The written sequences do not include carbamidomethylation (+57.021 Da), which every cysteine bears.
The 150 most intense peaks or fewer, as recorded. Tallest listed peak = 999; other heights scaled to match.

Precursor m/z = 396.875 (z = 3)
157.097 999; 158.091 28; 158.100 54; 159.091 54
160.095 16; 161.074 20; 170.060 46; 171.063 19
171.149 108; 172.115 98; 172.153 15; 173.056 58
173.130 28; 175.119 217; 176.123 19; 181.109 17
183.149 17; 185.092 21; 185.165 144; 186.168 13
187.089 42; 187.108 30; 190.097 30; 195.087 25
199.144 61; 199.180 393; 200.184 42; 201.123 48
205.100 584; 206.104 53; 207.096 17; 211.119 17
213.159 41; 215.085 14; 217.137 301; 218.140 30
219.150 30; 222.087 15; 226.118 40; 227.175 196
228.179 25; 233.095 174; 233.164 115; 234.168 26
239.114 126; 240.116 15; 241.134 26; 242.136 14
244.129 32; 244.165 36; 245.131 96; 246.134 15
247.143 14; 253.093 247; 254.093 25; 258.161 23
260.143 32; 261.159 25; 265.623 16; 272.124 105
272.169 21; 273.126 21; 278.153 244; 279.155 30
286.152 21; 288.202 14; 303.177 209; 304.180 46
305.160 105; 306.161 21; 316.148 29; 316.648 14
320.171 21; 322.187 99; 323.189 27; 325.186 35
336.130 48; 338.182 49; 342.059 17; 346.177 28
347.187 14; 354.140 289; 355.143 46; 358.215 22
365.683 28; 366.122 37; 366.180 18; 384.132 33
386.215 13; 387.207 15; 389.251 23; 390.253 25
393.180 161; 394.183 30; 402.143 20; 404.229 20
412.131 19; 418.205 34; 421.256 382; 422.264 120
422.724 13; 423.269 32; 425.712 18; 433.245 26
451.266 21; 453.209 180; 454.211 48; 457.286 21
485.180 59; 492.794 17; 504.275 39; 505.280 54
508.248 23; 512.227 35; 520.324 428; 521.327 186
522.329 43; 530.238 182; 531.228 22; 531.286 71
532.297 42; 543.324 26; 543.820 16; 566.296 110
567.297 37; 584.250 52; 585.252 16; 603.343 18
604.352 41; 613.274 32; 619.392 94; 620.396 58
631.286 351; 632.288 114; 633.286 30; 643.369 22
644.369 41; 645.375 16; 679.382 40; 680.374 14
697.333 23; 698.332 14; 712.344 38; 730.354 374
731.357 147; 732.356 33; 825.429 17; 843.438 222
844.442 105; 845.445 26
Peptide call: TMILVTHDMK
ID confidence: 50%
Other contenders: TMIIVTHDMK (prob. 50%)
Marked peaks for the leading candidate: [(205.10, "a(2)"), (730.35, "y(6)"), (631.29, "y(5)"), (354.14, "int THD"), (278.15, "y(2)"), (843.44, "y(7)"), (530.24, "y(4)"), (453.21, "int VTHD"), (233.10, "b(2)"), (393.18, "y(3)"), (731.36, "y(6) isotope"), (632.29, "y(5) isotope"), (844.44, "y(7) isotope"), (485.18, "int THDM"), (206.10, "a(2) isotope"), (338.18, "int VTH"), (454.21, "int VTHD isotope"), (336.13, "int THD-H2O"), (355.14, "int THD isotope"), (712.34, "y(6)-H2O"), (512.23, "y(4)-H2O"), (384.13, "int HDM"), (732.36, "y(6) 2nd isotope"), (260.14, "y(2)-H2O"), (613.27, "y(5)-H2O"), (279.16, "y(2) isotope"), (633.29, "y(5) 2nd isotope"), (394.18, "y(3) isotope"), (316.15, "y(5)++"), (365.68, "y(6)++"), (346.18, "b(3)"), (845.45, "y(7) 2nd isotope"), (358.22, "int MIL"), (457.29, "int MILV"), (451.27, "int LVTH"), (320.17, "int VTH-H2O"), (825.43, "y(7)-H2O"), (265.62, "y(4)++"), (316.65, "y(5)++ isotope"), (215.09, "b(2)-H2O")]
Likely co-fragmented peptide: GDVVVFR (2+, m/z 396.22): b(2) 173.06, y(1) 175.12, b(3) 272.12, y(2) 322.19, y(3) 421.26, y(4) 520.32, y(5) 619.39

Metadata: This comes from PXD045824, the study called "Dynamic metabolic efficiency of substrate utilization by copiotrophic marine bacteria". The study's record names Alteromonas macleodii and Ruegeria pomeroyi DSS-3. Sample conditions: strain: DSS-3; material: cells; medium: acetate. Protein cleavage by trypsin. Acquired on Orbitrap Fusion.